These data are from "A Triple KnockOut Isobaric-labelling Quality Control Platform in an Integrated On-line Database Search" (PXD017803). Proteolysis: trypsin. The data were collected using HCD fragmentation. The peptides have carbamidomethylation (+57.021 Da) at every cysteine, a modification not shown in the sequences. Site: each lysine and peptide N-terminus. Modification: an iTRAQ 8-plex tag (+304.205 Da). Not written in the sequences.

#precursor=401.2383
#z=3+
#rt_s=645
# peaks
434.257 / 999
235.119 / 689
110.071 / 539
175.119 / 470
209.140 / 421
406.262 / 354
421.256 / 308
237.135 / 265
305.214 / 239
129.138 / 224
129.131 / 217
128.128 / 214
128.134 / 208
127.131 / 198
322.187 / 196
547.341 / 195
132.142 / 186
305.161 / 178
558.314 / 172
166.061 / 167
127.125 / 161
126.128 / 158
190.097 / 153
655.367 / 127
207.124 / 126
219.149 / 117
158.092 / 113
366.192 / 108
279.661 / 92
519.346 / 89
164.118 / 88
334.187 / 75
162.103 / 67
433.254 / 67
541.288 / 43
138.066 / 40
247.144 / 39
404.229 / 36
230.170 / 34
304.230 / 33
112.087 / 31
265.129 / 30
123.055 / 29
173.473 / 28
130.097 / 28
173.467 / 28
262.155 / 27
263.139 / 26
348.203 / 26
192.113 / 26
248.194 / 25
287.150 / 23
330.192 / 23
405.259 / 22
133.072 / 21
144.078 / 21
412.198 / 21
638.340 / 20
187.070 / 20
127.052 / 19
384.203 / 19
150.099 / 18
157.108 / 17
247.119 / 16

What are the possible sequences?
ELPHVFR, high

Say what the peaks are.
434.257 is b1, 235.119 is internal PH, 110.071 is immonium H, 175.119 is y1, 209.140 is internal HV-28, 406.262 is a1, 421.256 is y3, 237.135 is internal HV, 305.214 is intact tag, 322.187 is y2, 547.341 is b2, 305.161 is y2-17, 558.314 is y4, 655.367 is y5, 207.124 is internal PH-28, 219.149 is internal VF-28, 158.092 is y1-17, 279.661 is y4^2, 519.346 is a2, 334.187 is internal PHV, 541.288 is y4-17, 247.144 is internal VF, 404.229 is y3-17, 112.087 is immonium R-17, 348.203 is internal LPH, 638.340 is y5-17, 384.203 is internal HVF, 157.108 is y1-18